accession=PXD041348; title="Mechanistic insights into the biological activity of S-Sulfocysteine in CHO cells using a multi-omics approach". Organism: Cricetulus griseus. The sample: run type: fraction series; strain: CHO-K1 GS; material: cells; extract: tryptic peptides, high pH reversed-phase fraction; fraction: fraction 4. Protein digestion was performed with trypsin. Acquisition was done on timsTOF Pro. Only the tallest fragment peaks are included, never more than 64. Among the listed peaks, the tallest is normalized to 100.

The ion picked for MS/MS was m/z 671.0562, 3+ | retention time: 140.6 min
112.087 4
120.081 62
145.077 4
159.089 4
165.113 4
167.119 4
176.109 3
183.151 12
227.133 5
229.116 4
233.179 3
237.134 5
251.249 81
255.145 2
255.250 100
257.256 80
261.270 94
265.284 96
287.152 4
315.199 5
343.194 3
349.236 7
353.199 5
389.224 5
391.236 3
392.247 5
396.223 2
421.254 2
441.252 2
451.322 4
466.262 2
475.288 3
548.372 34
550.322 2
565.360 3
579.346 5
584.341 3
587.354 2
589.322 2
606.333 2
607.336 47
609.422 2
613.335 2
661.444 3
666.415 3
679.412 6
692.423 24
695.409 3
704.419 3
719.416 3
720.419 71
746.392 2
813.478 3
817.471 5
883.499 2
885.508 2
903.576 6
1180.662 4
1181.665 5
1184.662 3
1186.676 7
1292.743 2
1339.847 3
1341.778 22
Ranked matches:
1. [TMTpro]-STGGLPPLTGFMPK[TMTpro] | 99%
PTMs: a TMTpro tag on the N-terminus and a TMTpro tag on K14
Molecular formula: C80[13C]14H153N17[15N]4O24S
Calculated monoisotopic mass: 2010.1469 Da
Mass error: -0.1 ppm
Intensity explained: 30%
Cleavages seen: 8 of 13
Species: Cricetulus griseus
Specificity: one end was not made by the enzyme
Order taken from the database: T2-G4, P7-T9, G10-F11
Ion assignments: 451.32 -> y1, 548.37 -> y2, 679.41 -> y3, 883.50 -> y5, 392.25 -> b1, 607.34 -> b4, 720.42 -> b5, 817.47 -> b6, 475.29 -> b2-H2O, 589.32 -> b4-H2O, 692.42 -> a5, 466.26 -> int PPLTG, 613.34 -> int PPLTGF, 120.08 -> imm F